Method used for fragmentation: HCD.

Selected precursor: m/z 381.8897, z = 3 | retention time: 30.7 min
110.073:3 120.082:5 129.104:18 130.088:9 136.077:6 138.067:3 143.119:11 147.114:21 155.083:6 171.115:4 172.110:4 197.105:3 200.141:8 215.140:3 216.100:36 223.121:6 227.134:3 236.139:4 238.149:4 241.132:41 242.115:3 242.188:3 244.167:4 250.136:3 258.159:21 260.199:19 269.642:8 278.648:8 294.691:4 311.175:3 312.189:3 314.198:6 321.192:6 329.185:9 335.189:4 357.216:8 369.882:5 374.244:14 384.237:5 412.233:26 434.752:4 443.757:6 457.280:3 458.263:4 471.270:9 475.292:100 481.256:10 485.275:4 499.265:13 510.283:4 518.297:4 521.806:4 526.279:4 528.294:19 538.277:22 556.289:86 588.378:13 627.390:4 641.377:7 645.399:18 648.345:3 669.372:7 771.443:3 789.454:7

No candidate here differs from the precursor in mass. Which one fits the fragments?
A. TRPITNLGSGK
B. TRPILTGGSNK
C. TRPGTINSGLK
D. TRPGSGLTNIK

Pick D, TRPGSGLTNIK.

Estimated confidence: 0.99
Fragment annotation:
475.292 y4+
556.289 b6+
241.132 b2-NH3+
216.100 internal-TN
412.233 b4+
538.277 b6-H2O+
258.159 b2+
147.114 y1+
528.294 a6+
260.199 y2+
645.399 y6+
129.104 y1-H2O+
374.244 y3+
499.265 b5+
588.378 y5+
143.119 internal-GL-CO
481.256 b5-H2O+
329.185 internal-LTN
471.270 a5+
130.088 y1-NH3+
278.648 b6++
357.216 y3-NH3+
269.642 b6-H2O++
789.454 y8+
669.372 b7+
641.377 a7+
443.757 y9++
155.083 internal-PG
314.198 y6-H2O++
384.237 a4+
627.390 y6-H2O+
171.115 internal-GL
335.189 b7++
458.263 y4-NH3+
294.691 y5++
434.752 y9-H2O++
521.806 y10++
238.149 y4++
457.280 y4-H2O+
311.175 internal-LTN-H2O
771.443 y8-H2O+
242.188 y2-H2O+
242.115 internal-PGS
215.140 internal-LT
250.136 b5++